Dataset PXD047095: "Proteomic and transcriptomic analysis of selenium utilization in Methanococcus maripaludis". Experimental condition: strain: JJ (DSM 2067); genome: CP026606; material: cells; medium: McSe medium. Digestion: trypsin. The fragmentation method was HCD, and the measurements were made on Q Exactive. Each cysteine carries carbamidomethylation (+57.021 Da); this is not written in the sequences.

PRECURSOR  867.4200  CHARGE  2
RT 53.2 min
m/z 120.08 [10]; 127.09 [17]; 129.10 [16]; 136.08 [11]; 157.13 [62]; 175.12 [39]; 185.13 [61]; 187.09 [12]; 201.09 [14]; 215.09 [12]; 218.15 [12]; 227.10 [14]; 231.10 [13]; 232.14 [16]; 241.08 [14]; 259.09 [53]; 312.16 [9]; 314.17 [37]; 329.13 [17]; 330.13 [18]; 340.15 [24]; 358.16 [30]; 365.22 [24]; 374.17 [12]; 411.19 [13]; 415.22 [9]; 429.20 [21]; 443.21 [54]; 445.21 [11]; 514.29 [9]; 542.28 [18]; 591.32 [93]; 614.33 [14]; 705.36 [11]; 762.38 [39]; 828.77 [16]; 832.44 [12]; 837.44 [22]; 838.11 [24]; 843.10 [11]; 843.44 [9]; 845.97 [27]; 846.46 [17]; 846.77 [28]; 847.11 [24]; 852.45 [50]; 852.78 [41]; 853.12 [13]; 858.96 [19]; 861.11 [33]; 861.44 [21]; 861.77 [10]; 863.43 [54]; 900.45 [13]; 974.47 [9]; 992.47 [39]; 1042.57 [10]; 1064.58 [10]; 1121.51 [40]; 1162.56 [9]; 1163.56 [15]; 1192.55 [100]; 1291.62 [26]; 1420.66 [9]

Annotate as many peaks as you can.
- y2, 218.15
- y3, 365.22
- y5, 591.32
- y6, 705.36
- y7, 762.38
- y8, 863.43
- y9, 992.47
- y10, 1121.51
- y11, 1192.55
- y12, 1291.62
- y13, 1420.66
- b2, 185.13
- b3, 314.17
- b4, 443.21
- b5, 542.28
- y1-H2O, 129.10
- y9-H2O, 974.47
- a2, 157.13
- a4, 415.22
- a5, 514.29
- int AE, 201.09
- int PE, 227.10
- int ET, 231.10
- int EE-H2O, 241.08
- int EE, 259.09
- int AEE, 330.13
- int EEV-H2O, 340.15
- int EEV, 358.16
- int PEF, 374.17
- int EEVA, 429.20
- int PEFA, 445.21
- imm. F, 120.08

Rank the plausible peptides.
{"AIEEVAEETGNPEFAK": 0.99}

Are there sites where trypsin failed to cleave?
No, none.

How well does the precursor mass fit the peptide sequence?
The calculated m/z equals 867.4151; accordingly, the error equals +5.7 ppm.